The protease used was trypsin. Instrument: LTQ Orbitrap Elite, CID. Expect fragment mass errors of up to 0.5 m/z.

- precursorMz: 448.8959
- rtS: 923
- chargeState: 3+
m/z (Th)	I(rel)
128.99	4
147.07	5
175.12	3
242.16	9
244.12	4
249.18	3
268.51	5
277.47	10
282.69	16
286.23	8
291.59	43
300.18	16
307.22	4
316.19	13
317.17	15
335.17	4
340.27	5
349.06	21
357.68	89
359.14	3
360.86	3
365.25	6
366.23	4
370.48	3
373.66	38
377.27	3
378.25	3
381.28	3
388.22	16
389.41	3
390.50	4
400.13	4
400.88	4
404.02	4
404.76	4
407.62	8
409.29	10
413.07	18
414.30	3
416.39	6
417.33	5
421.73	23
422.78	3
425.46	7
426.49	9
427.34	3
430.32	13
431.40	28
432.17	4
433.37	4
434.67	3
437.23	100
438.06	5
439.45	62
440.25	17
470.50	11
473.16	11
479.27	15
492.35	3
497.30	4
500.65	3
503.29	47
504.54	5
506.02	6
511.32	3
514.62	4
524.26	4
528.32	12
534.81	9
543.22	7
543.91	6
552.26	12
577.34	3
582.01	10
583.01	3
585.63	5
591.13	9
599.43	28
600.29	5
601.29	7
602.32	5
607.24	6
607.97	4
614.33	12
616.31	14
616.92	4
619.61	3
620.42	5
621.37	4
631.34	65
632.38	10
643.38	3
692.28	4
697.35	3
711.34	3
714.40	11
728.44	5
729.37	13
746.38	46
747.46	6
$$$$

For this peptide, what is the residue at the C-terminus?
Lysine [K].

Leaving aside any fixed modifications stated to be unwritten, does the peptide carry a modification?
The answer is no.

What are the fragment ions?
y1 147.07; b2 242.16; b6^2 or y3-NH3 300.18; y6^2 316.19; y3 317.17; b7^2 357.68; y7^2 373.66; y4 388.22; y4 M+1 389.41; y8^2 409.29; b8^2 421.73; b9^2 479.27; y5 503.29; b5 528.32; y11^2 552.26; y6-NH3 614.33; y12^2 616.31; y6 631.34; y6 M+1 632.38; b7 714.40; y7-NH3 729.37; y7 746.38; y7 M+1 747.46

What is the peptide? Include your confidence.
IKGDNADQDAGIK
Match probability: 0.85
Next best: LKGDNADQDAGIK (0.15)
Leucine and isoleucine cannot be told apart here.

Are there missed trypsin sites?
The sequence shows 1: after K2.

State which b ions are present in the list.
b2, b5, b7, b8 and b9.

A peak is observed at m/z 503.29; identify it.
You are looking at y5 at m/z 503.29, which corresponds to the last 5 residues (DAGIK), charge 1+.

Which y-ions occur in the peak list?
y1, y3, y4, y5, y6, y7, y8, y11 and y12.